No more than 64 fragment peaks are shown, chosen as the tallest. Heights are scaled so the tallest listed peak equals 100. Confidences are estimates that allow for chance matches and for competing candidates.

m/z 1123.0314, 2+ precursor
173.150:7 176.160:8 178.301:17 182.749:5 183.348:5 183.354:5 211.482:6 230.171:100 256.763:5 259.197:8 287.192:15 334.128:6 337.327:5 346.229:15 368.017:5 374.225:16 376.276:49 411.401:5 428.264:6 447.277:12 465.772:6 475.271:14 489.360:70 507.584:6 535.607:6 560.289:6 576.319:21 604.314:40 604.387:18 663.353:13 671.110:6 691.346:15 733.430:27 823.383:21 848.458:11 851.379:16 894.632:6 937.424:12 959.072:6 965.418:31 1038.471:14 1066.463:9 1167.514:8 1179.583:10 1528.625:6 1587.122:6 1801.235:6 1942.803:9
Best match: (tmt)-GSTESC(cam)NTTTEDEDLK(tmt) (99%)
Modified residues: a TMT 6/10/11-plex tag on the N-terminus, carbamidomethylation on C6 and a TMT 6/10/11-plex tag on K16
Formula: C84[13C]8H151N21[15N]2O39S
Matched intensity: 77%
Cleavages seen: 14 of 15
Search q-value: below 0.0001
Taxon: Mus musculus
Precursor neutral mass: 2244.048 Da
Order not shown by the fragments: T10-E11
Marked peaks:
| m/z | ion |
|---|---|
| 230.171 | tag ion |
| 259.197 | a1 |
| 287.192 | b1 |
| 346.229 | a2 |
| 374.225 | b2 |
| 376.276 | y1 |
| 447.277 | a3 |
| 475.271 | b3 |
| 489.360 | y2 |
| 576.319 | a4 |
| 604.314 | b4 |
| 604.387 | y3 |
| 663.353 | a5 |
| 691.346 | b5 |
| 733.430 | y4 |
| 823.383 | a6 |
| 848.458 | y5 |
| 851.379 | b6 |
| 937.424 | a7 |
| 965.418 | b7 |
| 1038.471 | a8 |
| 1066.463 | b8 |
| 1167.514 | b9 |

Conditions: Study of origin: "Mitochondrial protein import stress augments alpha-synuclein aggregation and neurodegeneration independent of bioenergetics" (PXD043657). Sample from Mus musculus. Protease: trypsin. MS instrument: Orbitrap Fusion Lumos.